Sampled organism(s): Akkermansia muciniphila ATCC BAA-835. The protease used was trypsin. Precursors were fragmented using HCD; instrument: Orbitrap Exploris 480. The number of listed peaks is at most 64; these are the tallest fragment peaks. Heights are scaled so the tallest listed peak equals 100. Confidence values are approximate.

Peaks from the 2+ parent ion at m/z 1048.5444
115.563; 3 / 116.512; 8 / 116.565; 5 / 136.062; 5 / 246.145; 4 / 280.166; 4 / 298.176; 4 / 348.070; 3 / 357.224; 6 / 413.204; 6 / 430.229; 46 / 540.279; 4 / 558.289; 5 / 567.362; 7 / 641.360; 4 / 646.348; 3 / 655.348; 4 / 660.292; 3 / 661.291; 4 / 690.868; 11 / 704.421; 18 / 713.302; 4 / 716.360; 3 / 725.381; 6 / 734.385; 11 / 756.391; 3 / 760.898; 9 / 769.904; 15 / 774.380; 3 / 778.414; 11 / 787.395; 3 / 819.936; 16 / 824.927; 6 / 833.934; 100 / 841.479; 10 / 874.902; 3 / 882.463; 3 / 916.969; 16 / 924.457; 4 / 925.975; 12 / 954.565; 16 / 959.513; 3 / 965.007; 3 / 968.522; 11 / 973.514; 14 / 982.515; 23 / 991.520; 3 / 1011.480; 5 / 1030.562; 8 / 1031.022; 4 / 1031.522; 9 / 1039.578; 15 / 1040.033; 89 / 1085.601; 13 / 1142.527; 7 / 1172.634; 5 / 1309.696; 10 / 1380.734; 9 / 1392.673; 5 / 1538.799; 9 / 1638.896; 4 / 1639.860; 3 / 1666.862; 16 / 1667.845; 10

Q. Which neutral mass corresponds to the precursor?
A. The m/z less the proton mass (1.00728), all multiplied by 2, is 2095.074 Da.

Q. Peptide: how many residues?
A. 19 residues long.

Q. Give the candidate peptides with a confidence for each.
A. RLSPLHHIMSHASAQPSLN (confident, 99%)

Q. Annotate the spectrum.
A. 246.15 -> y2 | 430.23 -> y4 | 558.29 -> y5 | 716.36 -> y7 | 787.40 -> y8 | 924.46 -> y9 | 1011.48 -> y10 | 1142.53 -> y11 | 1392.67 -> y13 | 357.22 -> b3 | 567.36 -> b5 | 704.42 -> b6 | 841.48 -> b7 | 954.57 -> b8 | 1085.60 -> b9 | 1172.63 -> b10 | 1309.70 -> b11 | 655.35 -> b11^2 | 1380.73 -> b12 | 690.87 -> b12^2 | 734.39 -> b13^2 | 1538.80 -> b14 | 769.90 -> b14^2 | 1666.86 -> b15 | 833.93 -> b15^2 | 882.46 -> b16^2 | 925.98 -> b17^2 | 982.52 -> b18^2 | 413.20 -> y4-NH3 | 540.28 -> y5-H2O | 646.35 -> b11-H2O^2 | 725.38 -> b13-H2O^2 | 760.90 -> b14-H2O^2 | 824.93 -> b15-H2O^2 | 916.97 -> b17-H2O^2 | 973.51 -> b18-H2O^2 | 1040.03 -> precursor-NH3^2 | 280.17 -> int. LSP-H2O | 298.18 -> int. LSP